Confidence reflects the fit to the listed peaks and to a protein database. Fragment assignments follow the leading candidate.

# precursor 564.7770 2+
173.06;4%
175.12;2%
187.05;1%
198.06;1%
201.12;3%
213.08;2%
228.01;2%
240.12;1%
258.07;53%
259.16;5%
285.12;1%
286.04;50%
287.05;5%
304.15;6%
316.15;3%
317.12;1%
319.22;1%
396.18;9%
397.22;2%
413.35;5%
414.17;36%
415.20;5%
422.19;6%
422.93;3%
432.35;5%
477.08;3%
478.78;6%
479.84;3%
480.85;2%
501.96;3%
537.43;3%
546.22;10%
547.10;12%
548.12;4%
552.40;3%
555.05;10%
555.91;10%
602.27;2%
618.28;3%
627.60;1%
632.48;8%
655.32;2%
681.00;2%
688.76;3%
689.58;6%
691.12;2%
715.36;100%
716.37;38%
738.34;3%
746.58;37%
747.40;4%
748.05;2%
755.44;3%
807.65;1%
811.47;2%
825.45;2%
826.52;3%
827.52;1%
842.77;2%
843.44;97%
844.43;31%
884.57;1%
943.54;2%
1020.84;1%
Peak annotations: b1 (173.06) | y1 (175.12) | a2 (258.07) | b2 (286.04) | y2 (304.15) | b3-H2O (396.18) | b3 (414.17) | y6²⁺ (422.19) | y3 (432.35) | y7²⁺ (478.78) | p-H2O²⁺ (555.91) | y4 (618.28) | y5 (715.36) | y5 M+1 (716.37) | y6 (843.44) | y6 M+1 (844.43)
First choice: [Carbamidomethyl]-DIQPWQER
Estimated confidence: 45%
Runners-up: D[Carbamidomethyl]IQPWQER (prob. 40%)

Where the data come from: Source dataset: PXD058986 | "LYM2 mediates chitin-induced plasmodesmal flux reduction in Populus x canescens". Species of origin: Populus tremula x Populus alba. Sample conditions: strain: INRA 717-1B4; material: leaf; extract: chitin bead affinity pull-down, SDS-PAGE gel slice in-gel tryptic digest. The proteins had been digested by trypsin. Instrument: LTQ Orbitrap Velos. Fragment tolerance: 0.5 m/z.